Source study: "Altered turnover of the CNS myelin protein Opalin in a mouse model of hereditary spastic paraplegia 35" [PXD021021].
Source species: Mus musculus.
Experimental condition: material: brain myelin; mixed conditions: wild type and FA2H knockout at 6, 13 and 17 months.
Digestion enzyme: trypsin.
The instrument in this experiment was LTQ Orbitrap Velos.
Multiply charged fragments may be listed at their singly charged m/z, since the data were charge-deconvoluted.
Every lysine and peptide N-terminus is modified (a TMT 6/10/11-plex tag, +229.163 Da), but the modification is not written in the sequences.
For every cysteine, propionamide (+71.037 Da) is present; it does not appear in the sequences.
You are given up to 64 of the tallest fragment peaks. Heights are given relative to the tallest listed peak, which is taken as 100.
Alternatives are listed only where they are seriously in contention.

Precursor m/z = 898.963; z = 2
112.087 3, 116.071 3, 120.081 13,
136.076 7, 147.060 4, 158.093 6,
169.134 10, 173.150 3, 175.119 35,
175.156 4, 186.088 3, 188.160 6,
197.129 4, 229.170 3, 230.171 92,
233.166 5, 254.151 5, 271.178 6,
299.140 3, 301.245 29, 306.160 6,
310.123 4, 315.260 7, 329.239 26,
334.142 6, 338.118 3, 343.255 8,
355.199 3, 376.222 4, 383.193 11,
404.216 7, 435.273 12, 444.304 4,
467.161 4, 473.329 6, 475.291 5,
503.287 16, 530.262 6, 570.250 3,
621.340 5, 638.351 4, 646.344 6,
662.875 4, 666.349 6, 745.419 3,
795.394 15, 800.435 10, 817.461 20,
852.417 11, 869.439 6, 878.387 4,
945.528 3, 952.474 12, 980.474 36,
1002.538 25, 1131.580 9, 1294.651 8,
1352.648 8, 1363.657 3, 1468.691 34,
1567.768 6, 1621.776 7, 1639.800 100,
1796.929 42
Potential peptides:
1. VCYEGQPVGEFIR 99%
PTMs: only the fixed ones
Molecular formula: C78[13C]4H126N19[15N]O23S
Calculated mass: 1795.9130 Da
Cleavages seen: 9 of 12
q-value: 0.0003
Neutral mass: 1795.911 Da
Residues the ladder does not order: P7-V8, G9-E10, F11-I12
Fragment matches:
- cleaved tag, 230.171
- precursor, 1796.929
- b6, 980.474
- y1, 175.119
- y12, 1468.691
- a1, 301.245
- b1, 329.239
- y9, 1002.538
- y7, 817.461
- b2, 503.287
- b4, 795.394
- F immonium, 120.081
- a6, 952.474
- y3, 435.273
- b5, 852.417
- int PVGE, 383.193
- y7-NH3, 800.435
- int PV-CO, 169.134
- y10, 1131.580
- y11, 1294.651
- Y immonium, 136.076
- y2-NH3, 271.178
- b3, 666.349
- y1-NH3, 158.093
- int GEF, 334.142
- int PVGEF, 530.262
- y5, 621.340
- a2, 475.291
- int PVG, 254.151
- a3, 638.351
- int CY-CO, 310.123
- int PV, 197.129
- int CYE, 467.161
- y8, 945.528
- int CY, 338.118
- int GQ, 186.088
- R-NH3 immonium, 112.087